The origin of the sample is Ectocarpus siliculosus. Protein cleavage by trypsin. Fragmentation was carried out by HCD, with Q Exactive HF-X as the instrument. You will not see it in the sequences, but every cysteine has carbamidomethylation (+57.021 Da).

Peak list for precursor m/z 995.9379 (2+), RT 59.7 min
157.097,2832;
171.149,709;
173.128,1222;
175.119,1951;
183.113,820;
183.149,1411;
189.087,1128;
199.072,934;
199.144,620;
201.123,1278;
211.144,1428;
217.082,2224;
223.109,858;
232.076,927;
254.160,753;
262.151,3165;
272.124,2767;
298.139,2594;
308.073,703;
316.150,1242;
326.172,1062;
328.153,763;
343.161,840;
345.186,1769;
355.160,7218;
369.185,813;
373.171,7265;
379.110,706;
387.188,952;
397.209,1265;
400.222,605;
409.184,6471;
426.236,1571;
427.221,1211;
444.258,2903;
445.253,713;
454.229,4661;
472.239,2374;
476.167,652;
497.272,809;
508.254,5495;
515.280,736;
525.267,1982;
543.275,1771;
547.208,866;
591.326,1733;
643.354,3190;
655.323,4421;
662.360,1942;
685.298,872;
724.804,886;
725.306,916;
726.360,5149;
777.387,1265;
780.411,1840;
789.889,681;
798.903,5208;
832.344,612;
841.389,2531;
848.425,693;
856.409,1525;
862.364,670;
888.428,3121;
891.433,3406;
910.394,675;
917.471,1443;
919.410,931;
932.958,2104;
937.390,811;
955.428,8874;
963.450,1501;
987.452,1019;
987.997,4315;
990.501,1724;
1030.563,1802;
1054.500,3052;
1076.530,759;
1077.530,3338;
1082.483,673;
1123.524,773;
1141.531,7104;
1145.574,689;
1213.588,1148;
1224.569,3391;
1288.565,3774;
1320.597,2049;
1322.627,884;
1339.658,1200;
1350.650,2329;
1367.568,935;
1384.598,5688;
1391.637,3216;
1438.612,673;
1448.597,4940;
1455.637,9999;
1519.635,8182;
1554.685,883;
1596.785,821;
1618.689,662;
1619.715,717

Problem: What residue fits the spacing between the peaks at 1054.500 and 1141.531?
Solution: The gap amounts to 87.031; the matching residue is serine (S) at residue mass 87.032.

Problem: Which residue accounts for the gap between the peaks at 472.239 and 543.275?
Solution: Measured gap 71.036 versus residue mass 71.037: a match to alanine (A).

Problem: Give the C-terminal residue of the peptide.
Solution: R (arginine).

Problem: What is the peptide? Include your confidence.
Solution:
1. GVDTVACM(+15.99)SVNDAFVM(+15.99)SR - 0.99

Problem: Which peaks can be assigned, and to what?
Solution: b2 (157.10) | internal TV-CO (173.13) | y1 (175.12) | internal TV-H2O (183.11) | internal DT-CO (189.09) | internal DT-H2O (199.07) | internal TV (201.12) | internal DT (217.08) | internal AC (232.08) | y2 (262.15) | b3 (272.12) | internal VDT-H2O (298.14) | internal CM(+15.99) (308.07) | internal VDT (316.15) | y3-CH4SO (345.19) | b4-H2O (355.16) | b4 (373.17) | internal ACM(+15.99) (379.11) | internal DTVA (387.19) | y3 (409.18) | y4-CH4SO (444.26) | b5-H2O (454.23) | b5 (472.24) | y4 (508.25) | a6 (515.28) | b6-H2O (525.27) | b6 (543.28) | y5-CH4SO (591.33) | y5 (655.32) | y6-CH4SO (662.36) | b7-H2O (685.30) | y12++ (724.80) | y12++ 13C (725.31) | y6 (726.36) | y7-CH4SO (777.39) | y7 (841.39) | y8-CH4SO (891.43) | y8 (955.43) | y9-CH4SO (990.50) | y9 (1054.50) | y10-CH4SO (1077.53) | y10-H2O (1123.52) | y10 (1141.53) | y11-CH4SO (1224.57) | y11 (1288.57) | y12-CH4SO (1384.60) | y12 (1448.60) | y13-CH4SO (1455.64) | y13 (1519.64) | y14 (1618.69)

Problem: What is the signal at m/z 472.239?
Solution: mz=472.239; ion=b5; description=the first 5 residues (GVDTV), charge 1+

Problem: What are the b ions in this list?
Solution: b2, b3, b4, b5 and b6.